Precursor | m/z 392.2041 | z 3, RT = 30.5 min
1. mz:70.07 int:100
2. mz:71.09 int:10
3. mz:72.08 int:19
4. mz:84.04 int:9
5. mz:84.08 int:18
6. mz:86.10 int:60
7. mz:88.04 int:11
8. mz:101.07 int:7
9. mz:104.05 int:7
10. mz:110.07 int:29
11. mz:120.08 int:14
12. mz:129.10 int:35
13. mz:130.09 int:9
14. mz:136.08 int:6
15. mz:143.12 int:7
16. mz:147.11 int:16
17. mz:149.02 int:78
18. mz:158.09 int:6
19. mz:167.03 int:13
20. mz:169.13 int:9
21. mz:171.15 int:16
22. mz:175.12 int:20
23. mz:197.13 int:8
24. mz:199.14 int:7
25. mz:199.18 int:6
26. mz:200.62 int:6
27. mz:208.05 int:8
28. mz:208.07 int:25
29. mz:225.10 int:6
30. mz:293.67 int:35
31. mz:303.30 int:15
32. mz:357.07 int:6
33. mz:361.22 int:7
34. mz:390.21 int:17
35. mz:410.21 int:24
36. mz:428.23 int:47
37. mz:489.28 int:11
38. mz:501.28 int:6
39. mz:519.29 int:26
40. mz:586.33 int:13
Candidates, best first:
#1 RSPSPMGTSVR, 90%
Mods: none; Share of listed intensity explained: 34%; Cleavages seen: 4 of 10; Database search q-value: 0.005; Order taken from the database: R1-S4, P5-M6, G7-T8, S9-V10
Ion assignments: immonium P (70.07), immonium V (72.08), immonium M (104.05), y1-NH3 (158.09), y1 (175.12), y3 (361.22), b4-H2O (410.21), b4 (428.23), y5-H2O (501.28), y5 (519.29)

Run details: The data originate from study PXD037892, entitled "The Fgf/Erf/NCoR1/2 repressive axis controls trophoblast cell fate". The biological material was derived from Mus musculus. Sample conditions: strain: TSGFP trophoblast stem cell line; material: trophoblast stem cells; genotype: Tbl1x-3xFlag overexpression; treatment: PD0325901; dose: 3 µM; extract: anti-FLAG co-immunoprecipitation of nuclear extract, on-bead digest; method: Q Exactive HF. Proteolytic enzyme: trypsin. Fragmentation technique: HCD.